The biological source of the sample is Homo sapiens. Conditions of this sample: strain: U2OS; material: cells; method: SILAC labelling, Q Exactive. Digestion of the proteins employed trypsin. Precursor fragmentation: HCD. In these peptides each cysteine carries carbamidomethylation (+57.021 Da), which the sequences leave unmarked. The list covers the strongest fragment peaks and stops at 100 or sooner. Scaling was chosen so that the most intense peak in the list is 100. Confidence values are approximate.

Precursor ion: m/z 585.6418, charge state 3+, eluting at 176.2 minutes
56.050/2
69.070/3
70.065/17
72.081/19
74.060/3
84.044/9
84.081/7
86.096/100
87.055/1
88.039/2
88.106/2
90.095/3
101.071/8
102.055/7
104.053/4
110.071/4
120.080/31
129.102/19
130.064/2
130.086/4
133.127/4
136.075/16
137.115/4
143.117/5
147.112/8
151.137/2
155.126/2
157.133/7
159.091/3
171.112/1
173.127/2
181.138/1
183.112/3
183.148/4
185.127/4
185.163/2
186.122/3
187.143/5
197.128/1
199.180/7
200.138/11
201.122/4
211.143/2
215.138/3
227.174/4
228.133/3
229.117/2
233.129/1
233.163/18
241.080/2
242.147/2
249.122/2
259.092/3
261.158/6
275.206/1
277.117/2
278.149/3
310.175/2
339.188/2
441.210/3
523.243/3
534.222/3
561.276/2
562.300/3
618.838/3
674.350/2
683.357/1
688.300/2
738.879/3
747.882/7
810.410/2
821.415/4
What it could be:
#1 LFEELGKQIQQYMK: 99%
Mods: none; Theoretical neutral mass: 1753.9073 Da; Precursor mass error: -2.1 ppm; Source protein: Heat shock 70 kDa protein 4 (HSPA4, P34932); Position in protein: 698-711; Measured neutral mass: 1753.904 Da; Stretches of unproven order: G6-Q8, I9-Q11
Marked peaks: 74.06 y1^2+, 84.04 immonium E-H2O, 84.08 immonium K-NH3, 86.10 immonium L/I, 101.07 immonium Q, 102.06 immonium E, 104.05 immonium M, 120.08 immonium F, 129.10 y1-H2O, 130.09 y1-NH3, 136.08 immonium Y, 143.12 internal LG-CO, 147.11 y1, 171.11 internal LG, 186.12 internal GK, 233.16 a2, 241.08 internal EE-H2O, 242.15 internal QI, 249.12 internal FE-CO, 259.09 internal EE, 261.16 b2, 277.12 internal FE, 278.15 y2, 441.21 y3, 562.30 y9^2+, 618.84 y10^2+, 674.35 y11-H2O^2+, 683.36 y11^2+, 738.88 y12-H2O^2+, 747.88 y12^2+, 810.41 y6, 821.42 y13^2+